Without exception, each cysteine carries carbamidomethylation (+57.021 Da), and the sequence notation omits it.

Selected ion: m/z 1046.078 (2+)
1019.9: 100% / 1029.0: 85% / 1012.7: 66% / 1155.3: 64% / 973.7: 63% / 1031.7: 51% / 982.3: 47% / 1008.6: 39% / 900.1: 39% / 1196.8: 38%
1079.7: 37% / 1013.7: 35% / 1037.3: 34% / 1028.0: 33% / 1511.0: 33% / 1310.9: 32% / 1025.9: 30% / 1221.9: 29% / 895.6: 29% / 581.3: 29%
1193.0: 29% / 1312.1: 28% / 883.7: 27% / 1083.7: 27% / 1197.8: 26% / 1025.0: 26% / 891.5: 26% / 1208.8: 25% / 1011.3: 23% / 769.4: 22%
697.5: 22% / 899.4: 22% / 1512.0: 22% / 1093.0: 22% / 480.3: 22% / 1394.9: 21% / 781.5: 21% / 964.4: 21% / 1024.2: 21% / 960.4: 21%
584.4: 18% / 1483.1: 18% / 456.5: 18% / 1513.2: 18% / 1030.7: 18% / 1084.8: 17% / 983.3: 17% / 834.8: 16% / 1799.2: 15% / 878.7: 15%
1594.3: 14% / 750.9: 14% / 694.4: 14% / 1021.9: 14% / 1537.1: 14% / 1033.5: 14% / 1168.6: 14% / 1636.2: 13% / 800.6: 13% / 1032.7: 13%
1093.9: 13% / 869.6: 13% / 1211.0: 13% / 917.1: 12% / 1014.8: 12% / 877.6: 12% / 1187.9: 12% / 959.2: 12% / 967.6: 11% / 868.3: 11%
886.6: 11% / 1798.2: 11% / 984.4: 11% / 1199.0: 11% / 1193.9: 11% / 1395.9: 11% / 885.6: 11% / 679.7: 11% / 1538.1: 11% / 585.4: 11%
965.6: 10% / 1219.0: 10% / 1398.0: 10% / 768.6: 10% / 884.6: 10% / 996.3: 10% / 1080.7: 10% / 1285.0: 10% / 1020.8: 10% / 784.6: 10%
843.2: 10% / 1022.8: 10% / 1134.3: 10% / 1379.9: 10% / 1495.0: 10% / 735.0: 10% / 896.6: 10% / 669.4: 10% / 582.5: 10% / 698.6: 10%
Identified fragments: y4 = 480.3 | y5 +T = 581.3 | y6 +L = 694.4 | y7 +S = 781.5 | y8 +N = 895.6 | y9 +L = 1008.6 | y10 +A = 1079.7 | y11 +E = 1208.8 | y13 +SV = 1394.9 | y15 +KL = 1636.2 | b4 = 456.5 | b5 +K = 584.4 | b6 +L = 697.5 | b7 +S = 784.6 | b8 +V = 883.7 | b9 +E = 1012.7 | b10 +A = 1083.7 | b11 +L = 1196.8 | b12 +N = 1310.9 | b13 +S = 1398.0 | b14 +L = 1511.0 | b17 +TGE = 1798.2 | y8-H2O = 877.6 | b13-H2O = 1379.9 | p-H2O++ = 1037.3 | y5 M+1 = 582.5 | b6 M+1 = 698.6 | b8 M+1 = 884.6 | y8 M+1 = 896.6 | b9 M+1 = 1013.7 | y10 M+1 = 1080.7 | b10 M+1 = 1084.8 | b11 M+1 = 1197.8 | y13 M+1 = 1395.9 | b14 M+1 = 1512.0 | b17 M+1 = 1799.2
Rank 1: RAVEKLSVEALNSLTGEFK (99%)
Modified residues: none | Calculated mass: 2090.1372 Da | Intensity explained: 37% | Bonds covered: 13 of 18 | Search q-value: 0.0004 | Source protein: Creatine kinase M-type (Ckm, P07310) | Location: 152-170 | Species: Mus musculus

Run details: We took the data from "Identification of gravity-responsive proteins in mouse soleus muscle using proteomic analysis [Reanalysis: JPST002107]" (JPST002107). The sample was obtained from Mus musculus. Protease for the digest: trypsin. The fragmentation method was CID, and the measurements were made on LTQ Orbitrap Elite. Expect fragment mass errors of up to 0.5 m/z.